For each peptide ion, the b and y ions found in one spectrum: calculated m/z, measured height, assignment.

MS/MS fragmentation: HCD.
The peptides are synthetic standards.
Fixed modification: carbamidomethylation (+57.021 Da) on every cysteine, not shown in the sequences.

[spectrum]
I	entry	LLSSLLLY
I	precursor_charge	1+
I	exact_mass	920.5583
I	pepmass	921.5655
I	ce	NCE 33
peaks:
(514.324,999) b5
(401.239,969) b4
(227.175,629) b2
(314.207,440) b3
(627.408,370) b6
(295.165,110) y2
(740.492,40) b7
(408.249,20) y3
(182.081,10) y1

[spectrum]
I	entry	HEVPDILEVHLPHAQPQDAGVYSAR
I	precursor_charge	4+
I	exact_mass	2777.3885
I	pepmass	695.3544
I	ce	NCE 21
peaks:
(532.262,999) y10^2
(572.634,799) b15^3
(691.341,599) b6
(858.447,599) b15^2
(647.671,200) b17^3
(686.013,200) b18^3
(709.692,200) b19^3
(805.408,200) y15^2
(873.937,200) y16^2
(1063.517,200) y10

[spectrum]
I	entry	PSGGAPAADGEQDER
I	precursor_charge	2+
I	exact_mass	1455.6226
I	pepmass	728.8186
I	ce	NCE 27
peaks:
(1087.465,999) y10
(370.172,539) b5
(544.236,270) y10^2
(848.338,240) y7
(733.311,210) y6
(304.162,200) y2
(919.375,120) y8
(609.299,110) b8
(1153.476,110) b13
(724.326,100) b9
(1272.545,80) y13
(185.092,70) b2
(299.135,70) b4
(538.262,60) b7
(990.412,60) y9
(242.114,40) b3
(1158.502,40) y11
(1359.577,40) y14
(175.119,30) y1
(467.225,30) b6
(547.247,30) y4
(636.776,30) y13^2
(680.292,30) y14^2
(1215.524,30) y12
(419.188,20) y3
(579.755,20) y11^2
(676.290,10) y5
(910.390,10) b11
(1282.518,10) b14